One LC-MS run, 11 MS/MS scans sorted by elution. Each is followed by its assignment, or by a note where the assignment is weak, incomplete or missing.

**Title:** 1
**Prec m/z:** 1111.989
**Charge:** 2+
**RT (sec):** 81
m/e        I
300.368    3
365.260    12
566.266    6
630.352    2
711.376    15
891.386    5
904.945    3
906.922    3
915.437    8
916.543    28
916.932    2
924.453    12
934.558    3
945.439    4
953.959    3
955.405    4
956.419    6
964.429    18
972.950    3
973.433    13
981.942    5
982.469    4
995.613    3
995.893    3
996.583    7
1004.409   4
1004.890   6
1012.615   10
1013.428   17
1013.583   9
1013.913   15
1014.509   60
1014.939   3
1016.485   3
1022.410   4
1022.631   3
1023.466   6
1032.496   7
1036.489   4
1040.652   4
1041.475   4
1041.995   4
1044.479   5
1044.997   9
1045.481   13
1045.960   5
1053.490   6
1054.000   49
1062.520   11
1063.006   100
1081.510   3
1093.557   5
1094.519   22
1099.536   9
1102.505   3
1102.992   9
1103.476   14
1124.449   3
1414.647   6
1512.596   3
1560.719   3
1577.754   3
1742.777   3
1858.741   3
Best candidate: NSSR[+6.0201]DS[+79.9663]GR[+6.0201]GDSVSDSGSDALR[+6.0201]
P(correct): 35%
Also possible: NSS[+79.9663]R[+6.0201]DSGR[+6.0201]GDSVSDSGSDALR[+6.0201], probability 15%; NS[+79.9663]SR[+6.0201]DSGR[+6.0201]GDSVSDSGSDALR[+6.0201], probability 15%
The site of the modification is ambiguous.
Fragment annotation (top candidate): 365.260 y3, 711.376 y7, 1099.536 y11, 566.266 b5, 1124.449 b10, 1512.596 b14, 1858.741 b18, 1081.510 y11-18, 1045.960 y20-18^2, 1414.647 b14-98, 972.950 b20-98^2, 1013.428 b20-17^2, 1063.006 parent-98^2, 1102.992 parent-18^2, 1103.476 parent-17^2

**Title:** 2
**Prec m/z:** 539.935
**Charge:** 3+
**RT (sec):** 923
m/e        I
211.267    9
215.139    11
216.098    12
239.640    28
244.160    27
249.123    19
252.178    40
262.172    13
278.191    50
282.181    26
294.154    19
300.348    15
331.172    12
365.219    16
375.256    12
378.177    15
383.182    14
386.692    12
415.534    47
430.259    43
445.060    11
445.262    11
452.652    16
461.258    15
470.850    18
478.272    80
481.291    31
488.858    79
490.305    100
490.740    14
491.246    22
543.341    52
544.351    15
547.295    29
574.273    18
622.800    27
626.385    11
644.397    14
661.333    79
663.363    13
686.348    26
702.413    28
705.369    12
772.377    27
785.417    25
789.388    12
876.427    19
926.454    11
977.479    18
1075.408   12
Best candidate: K[+4.0251]EPAITSQNS[+79.9663]PEAR[+6.0201]
P(correct): 85%
Also possible: none in contention
Fragment annotation: 252.178 y2, 478.272 y4, 239.640 y4^2, 262.172 b2, 430.259 b4, 543.341 b5, 644.397 b6, 547.295 y5-98, 661.333 y6-98, 331.172 y6-98^2, 789.388 y7-98, 876.427 y8-98, 977.479 y9-98, 244.160 b2-18, 626.385 b6-18, 282.181 int. PAI

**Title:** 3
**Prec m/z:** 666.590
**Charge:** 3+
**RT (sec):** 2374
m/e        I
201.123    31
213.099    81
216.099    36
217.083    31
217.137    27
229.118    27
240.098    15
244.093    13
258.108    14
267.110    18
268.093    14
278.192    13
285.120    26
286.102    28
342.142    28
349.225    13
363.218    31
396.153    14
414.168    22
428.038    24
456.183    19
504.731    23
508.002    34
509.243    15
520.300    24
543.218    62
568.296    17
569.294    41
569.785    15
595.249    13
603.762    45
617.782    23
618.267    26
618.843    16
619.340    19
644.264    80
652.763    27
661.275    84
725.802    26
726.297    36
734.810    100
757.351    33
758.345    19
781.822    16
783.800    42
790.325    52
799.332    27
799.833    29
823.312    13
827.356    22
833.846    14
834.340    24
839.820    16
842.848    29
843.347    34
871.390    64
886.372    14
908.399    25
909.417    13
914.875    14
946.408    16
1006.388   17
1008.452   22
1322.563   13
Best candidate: AGSSEFDS[+79.9663]EHNLTSNEGH
P(correct): 99%
Also possible: none in contention
Fragment annotation: 213.099 y2, 342.142 y3, 456.183 y4, 543.218 y5, 644.264 y6, 757.351 y7, 871.390 y8, 1008.452 y9, 504.731 y9^2, 783.800 y13^2, 216.099 b3, 603.762 y11-98^2, 661.275 y12-98^2, 734.810 y13-98^2, 799.332 y14-98^2, 842.848 y15-98^2, 886.372 y16-98^2, 914.875 y17-98^2, 285.120 b4-18, 217.083 int. SE, 244.093 int. NE, 267.110 int. EH, 799.833 y14-98^2 isotope, 843.347 y15-98^2 isotope

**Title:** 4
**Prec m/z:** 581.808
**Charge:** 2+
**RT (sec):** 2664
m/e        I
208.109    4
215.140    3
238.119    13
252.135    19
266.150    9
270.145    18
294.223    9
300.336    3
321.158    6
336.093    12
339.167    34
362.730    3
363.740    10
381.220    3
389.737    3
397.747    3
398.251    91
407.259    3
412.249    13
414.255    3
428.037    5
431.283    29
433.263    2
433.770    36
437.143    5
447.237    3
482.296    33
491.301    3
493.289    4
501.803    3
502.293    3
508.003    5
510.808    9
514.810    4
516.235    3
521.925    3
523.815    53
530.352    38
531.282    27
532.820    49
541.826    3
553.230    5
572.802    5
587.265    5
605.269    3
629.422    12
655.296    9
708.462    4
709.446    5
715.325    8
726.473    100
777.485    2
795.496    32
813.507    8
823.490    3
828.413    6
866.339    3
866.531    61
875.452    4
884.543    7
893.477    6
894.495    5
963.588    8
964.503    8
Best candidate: TPAS[+79.9663]PVVHIR[+6.0201]
P(correct): 99%
Also possible: none in contention
Fragment annotation: 294.223 y2, 431.283 y3, 530.352 y4, 629.422 y5, 726.473 y6, 363.740 y6^2, 893.477 y7, 447.237 y7^2, 964.503 y8, 531.282 y9^2, 270.145 b3, 437.143 b4, 414.255 y3-17, 709.446 y6-17, 795.496 y7-98, 875.452 y7-18, 398.251 y7-98^2, 866.531 y8-98, 433.770 y8-98^2, 963.588 y9-98, 482.296 y9-98^2, 252.135 b3-18, 339.167 b4-98, 532.820 parent-98^2, 572.802 parent-18^2, 336.093 int. PAS[+79.9663]

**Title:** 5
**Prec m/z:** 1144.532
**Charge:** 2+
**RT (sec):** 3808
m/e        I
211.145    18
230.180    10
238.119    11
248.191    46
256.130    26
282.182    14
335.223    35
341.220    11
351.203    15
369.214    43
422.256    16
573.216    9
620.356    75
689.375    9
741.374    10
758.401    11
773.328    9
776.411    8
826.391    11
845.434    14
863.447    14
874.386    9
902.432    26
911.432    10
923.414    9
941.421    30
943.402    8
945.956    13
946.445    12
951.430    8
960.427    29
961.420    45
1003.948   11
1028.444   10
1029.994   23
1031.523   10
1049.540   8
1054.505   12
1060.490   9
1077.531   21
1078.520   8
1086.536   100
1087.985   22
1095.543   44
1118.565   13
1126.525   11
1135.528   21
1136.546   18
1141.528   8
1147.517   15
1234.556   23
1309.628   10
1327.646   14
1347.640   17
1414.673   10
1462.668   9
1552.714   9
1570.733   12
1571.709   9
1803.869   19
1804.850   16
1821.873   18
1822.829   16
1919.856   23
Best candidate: LPASPSGSEDLSSVSSS[+79.9663]PTSSPK[+4.0251]
P(correct): 95%
Also possible: none in contention
Fragment annotation: 248.191 y2, 335.223 y3, 422.256 y4, 620.356 y6, 874.386 y8, 961.420 y9, 1060.490 y10, 1147.517 y11, 1234.556 y12, 1347.640 y13, 1462.668 y14, 1919.856 y19, 960.427 y19^2, 1003.948 y20^2, 1087.985 y22^2, 211.145 b2, 282.182 b3, 369.214 b4, 826.391 b9, 941.421 b10, 1054.505 b11, 1141.528 b12, 1327.646 b14, 1414.673 b15, 230.180 y2-18, 689.375 y7-98, 776.411 y8-98, 863.447 y9-98, 943.402 y9-18, 1049.540 y11-98, 1821.873 y19-98, 911.432 y19-98^2, 951.430 y19-18^2, 351.203 b4-18, 923.414 b10-18, 1309.628 b14-18, 1570.733 b17-98, 341.220 a4, 1095.543 parent-98^2, 1135.528 parent-18^2, 238.119 int. PAS-18, 256.130 int. PAS, 573.216 int. PSGSED

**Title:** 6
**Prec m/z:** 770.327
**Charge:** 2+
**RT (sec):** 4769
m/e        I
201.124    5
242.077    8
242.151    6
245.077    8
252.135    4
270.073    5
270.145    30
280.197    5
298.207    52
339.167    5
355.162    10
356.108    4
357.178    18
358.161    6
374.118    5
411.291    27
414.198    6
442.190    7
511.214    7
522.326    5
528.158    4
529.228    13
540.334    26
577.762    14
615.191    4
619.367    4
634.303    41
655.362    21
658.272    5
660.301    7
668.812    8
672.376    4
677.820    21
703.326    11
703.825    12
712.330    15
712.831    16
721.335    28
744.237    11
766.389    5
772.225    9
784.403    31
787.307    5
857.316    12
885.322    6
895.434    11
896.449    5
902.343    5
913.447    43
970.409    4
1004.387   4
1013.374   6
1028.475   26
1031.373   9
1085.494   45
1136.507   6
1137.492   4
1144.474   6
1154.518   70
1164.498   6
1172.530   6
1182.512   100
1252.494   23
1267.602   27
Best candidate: SSLS[+79.9663]GDEEDELFK[+4.0251]
P(correct): 99%
Also possible: none in contention
Fragment annotation: 298.207 y2, 411.291 y3, 540.334 y4, 655.362 y5, 784.403 y6, 913.447 y7, 1028.475 y8, 1085.494 y9, 1252.494 y10, 280.197 y2-18, 522.326 y4-18, 766.389 y6-18, 895.434 y7-18, 1154.518 y10-98, 577.762 y10-98^2, 1267.602 y11-98, 634.303 y11-98^2, 677.820 y12-98^2, 270.145 b3-18, 357.178 b4-98, 414.198 b5-98, 529.228 b6-98, 658.272 b7-98, 787.307 b8-98, 902.343 b9-98, 1031.373 b10-98, 1144.474 b11-98, 721.335 parent-98^2, 201.124 int. SL, 245.077 int. DE, 356.108 int. DEE-18, 358.161 int. DEL, 374.118 int. DEE

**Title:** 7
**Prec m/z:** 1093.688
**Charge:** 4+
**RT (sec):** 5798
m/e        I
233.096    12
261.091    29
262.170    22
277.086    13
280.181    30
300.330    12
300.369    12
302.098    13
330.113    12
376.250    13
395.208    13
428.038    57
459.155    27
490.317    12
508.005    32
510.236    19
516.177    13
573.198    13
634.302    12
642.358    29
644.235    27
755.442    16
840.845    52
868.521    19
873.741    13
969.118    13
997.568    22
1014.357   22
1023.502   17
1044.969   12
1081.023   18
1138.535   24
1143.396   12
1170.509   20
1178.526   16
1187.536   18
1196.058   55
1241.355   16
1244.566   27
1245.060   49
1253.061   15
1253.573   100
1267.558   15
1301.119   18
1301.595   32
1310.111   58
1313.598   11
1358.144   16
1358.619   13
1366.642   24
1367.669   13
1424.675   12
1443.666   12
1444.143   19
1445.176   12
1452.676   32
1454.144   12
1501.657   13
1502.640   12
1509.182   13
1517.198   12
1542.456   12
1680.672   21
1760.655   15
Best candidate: MES[+79.9663]EGGADDS[+79.9663]AEEGDLLDDDDNEDR[+6.0201]GDDQLELIK[+4.0251]DDEK[+4.0251]
P(correct): 99%
Also possible: none in contention
Fragment annotation: 280.181 y2, 395.208 y3, 510.236 y4, 642.358 y5, 755.442 y6, 868.521 y7, 997.568 y8, 1023.502 y17^2, 1081.023 y18^2, 1138.535 y19^2, 1196.058 y20^2, 1253.573 y21^2, 1310.111 y22^2, 873.741 y22^3, 1366.642 y23^2, 1452.676 y25^2, 1517.198 y26^2, 261.091 b2, 262.170 y2-18, 1187.536 y20-17^2, 1244.566 y21-18^2, 1245.060 y21-17^2, 1301.119 y22-18^2, 1301.595 y22-17^2, 1358.144 y23-17^2, 1443.666 y25-18^2, 1444.143 y25-17^2, 330.113 b3-98, 459.155 b4-98, 516.177 b5-98, 573.198 b6-98, 644.235 b7-98, 1241.355 b12-98, 1542.456 b15-98, 233.096 a2, 302.098 int. ADD

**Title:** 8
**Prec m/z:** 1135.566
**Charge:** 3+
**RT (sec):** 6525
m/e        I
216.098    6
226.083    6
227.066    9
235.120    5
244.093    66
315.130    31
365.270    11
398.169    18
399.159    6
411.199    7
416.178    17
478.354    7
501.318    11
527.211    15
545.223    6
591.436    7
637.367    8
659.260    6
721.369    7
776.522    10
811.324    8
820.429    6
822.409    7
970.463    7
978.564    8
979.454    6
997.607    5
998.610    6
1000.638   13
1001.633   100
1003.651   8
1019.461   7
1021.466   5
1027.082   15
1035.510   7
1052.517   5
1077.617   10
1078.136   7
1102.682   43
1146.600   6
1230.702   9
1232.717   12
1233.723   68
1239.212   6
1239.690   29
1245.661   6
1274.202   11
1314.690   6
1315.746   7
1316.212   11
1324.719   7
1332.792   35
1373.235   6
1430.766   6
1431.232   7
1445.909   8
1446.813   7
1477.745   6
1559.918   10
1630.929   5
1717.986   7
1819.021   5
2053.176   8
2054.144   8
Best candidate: DQATENTS[+79.9663]PLNTPHTSANLVMTPQGQLLTLK[+4.0251]
P(correct): 98%
Also possible: none in contention
Fragment annotation: 365.270 y3, 478.354 y4, 591.436 y5, 776.522 y7, 1001.633 y9, 501.318 y9^2, 1102.682 y10, 1233.723 y11, 1332.792 y12, 1559.918 y14, 1717.986 y16, 1819.021 y17, 978.564 y18^2, 1027.082 y19^2, 1239.690 y23^2, 244.093 b2, 315.130 b3, 416.178 b4, 545.223 b5, 659.260 b6, 1315.746 y12-17, 1230.702 y23-18^2, 1274.202 y24-98^2, 1314.690 y24-17^2, 1324.719 y25-98^2, 226.083 b2-18, 227.066 b2-17, 398.169 b4-18, 399.159 b4-17, 527.211 b5-18, 216.098 a2, 235.120 int. PH, 411.199 int. PQGQ, 637.367 int. PQGQLL

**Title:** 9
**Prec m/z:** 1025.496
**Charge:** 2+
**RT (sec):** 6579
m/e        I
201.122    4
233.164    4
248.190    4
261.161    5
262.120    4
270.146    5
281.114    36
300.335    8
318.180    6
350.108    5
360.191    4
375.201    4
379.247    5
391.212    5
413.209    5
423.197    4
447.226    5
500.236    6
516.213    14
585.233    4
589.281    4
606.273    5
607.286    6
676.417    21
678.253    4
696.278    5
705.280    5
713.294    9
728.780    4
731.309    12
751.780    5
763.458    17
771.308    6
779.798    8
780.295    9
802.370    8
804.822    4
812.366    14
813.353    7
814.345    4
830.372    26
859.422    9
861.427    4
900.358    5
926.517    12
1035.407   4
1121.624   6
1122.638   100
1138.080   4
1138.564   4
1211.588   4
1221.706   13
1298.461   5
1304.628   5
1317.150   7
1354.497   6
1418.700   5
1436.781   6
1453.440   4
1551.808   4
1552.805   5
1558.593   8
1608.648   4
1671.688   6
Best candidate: S[+79.9663]LSMDSQVPVYSPSIDLK[+4.0251]
P(correct): 65%
Also possible: SLS[+79.9663]MDSQVPVYSPSIDLK[+4.0251], probability 30%
The site of the modification is ambiguous.
Fragment annotation (top candidate): 379.247 y3, 676.417 y6, 763.458 y7, 926.517 y8, 1122.638 y10, 1221.706 y11, 1436.781 y13, 1551.808 y14, 270.146 b3-98, 350.108 b3-18, 516.213 b5-98, 731.309 b7-98, 830.372 b8-98, 201.122 int. LS, 360.191 int. PVY, 447.226 int. PVYS, 1552.805 y14 isotope

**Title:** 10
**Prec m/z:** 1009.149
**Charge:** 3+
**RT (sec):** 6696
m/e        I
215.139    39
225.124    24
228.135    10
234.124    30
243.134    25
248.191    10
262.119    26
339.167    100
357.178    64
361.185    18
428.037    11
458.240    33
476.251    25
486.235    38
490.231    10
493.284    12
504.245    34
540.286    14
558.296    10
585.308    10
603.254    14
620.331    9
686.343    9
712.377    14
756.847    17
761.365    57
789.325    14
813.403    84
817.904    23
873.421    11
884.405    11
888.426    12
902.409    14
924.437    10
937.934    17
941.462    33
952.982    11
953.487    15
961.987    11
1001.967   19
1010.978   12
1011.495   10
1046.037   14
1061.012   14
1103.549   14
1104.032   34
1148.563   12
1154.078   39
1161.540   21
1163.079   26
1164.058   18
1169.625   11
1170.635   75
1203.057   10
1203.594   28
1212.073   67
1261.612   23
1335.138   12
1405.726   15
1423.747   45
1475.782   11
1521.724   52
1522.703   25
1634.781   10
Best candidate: ELNFVTDSVEQELPSS[+79.9663]PK[+4.0251]QPIC[+57.0215]FDR[+6.0201]
P(correct): 98%
Also possible: none in contention
Fragment annotation: 813.403 y6, 941.462 y7, 1170.635 y9, 1521.724 y12, 761.365 y12^2, 817.904 y13^2, 1010.978 y16^2, 1104.032 y18^2, 1161.540 y19^2, 1261.612 y21^2, 1335.138 y22^2, 243.134 b2, 357.178 b3, 504.245 b4, 924.437 y7-17, 620.331 y10-98^2, 1423.747 y12-98, 712.377 y12-98^2, 873.421 y14-18^2, 937.934 y15-17^2, 961.987 y16-98^2, 1001.967 y16-18^2, 1203.057 y20-18^2, 225.124 b2-18, 339.167 b3-18, 486.235 b4-18, 585.308 b5-18, 686.343 b6-18, 215.139 a2, 476.251 a4, 228.135 int. LN, 234.124 int. NF-28, 262.119 int. NF, 361.185 int. NFV

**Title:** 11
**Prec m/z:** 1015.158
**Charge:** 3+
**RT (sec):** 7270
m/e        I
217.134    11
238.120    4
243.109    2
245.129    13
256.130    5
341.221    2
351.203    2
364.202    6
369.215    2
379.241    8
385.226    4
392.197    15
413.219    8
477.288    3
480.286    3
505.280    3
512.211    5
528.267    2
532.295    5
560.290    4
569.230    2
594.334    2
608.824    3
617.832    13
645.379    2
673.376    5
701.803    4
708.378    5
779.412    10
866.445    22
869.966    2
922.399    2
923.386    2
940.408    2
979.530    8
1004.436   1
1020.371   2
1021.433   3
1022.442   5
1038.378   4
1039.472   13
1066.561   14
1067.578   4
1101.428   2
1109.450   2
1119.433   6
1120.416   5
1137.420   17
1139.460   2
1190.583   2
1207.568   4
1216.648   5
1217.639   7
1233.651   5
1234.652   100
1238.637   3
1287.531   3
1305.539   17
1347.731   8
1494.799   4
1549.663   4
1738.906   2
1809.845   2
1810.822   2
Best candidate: NQGET[+79.9663]PTTEVPAPFFLPASLSANNTPTR[+6.0201]
P(correct): 90%
Also possible: NQGETPT[+79.9663]TEVPAPFFLPASLSANNTPTR[+6.0201], probability 5%
The site of the modification is ambiguous.
Fragment annotation (top candidate): 379.241 y3, 480.286 y4, 594.334 y5, 708.378 y6, 779.412 y7, 866.445 y8, 979.530 y9, 1066.561 y10, 1234.652 y12, 617.832 y12^2, 1347.731 y13, 1494.799 y14, 1738.906 y16, 869.966 y16^2, 1217.639 y23^2, 243.109 b2, 1038.378 b9, 1305.539 b12, 1549.663 b14, 560.290 y11-18^2, 1216.648 y12-18, 608.824 y12-18^2, 512.211 b5-98, 940.408 b9-98, 1020.371 b9-18, 1039.472 b10-98, 1119.433 b10-18, 1120.416 b10-17, 1207.568 b12-98, 1287.531 b12-18, 217.134 int. PF-28, 238.120 int. PAS-18, 245.129 int. PF, 256.130 int. PAS, 369.215 int. LPAS, 392.197 int. PFF, 413.219 int. PAPF, 505.280 int. PFFL, 528.267 int. PTTEV, 673.376 int. PAPFFL

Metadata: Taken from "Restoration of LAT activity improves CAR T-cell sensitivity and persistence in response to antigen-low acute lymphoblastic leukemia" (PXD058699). Source species: Homo sapiens. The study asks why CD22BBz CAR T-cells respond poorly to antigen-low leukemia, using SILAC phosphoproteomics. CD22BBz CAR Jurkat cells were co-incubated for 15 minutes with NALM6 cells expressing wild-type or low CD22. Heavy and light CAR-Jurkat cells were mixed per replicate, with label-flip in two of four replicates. Conditions of this sample: strain: Jurkat (CD22BBz CAR clone) co-incubated with NALM6; material: cells; time: 15 min co-incubation; extract: phosphopeptides (TiO2 and Fe-NTA enrichment); fraction: high pH fraction 6. Enzyme used for proteolysis: trypsin. Fragment spectra were generated by HCD and measured on Q Exactive HF-X.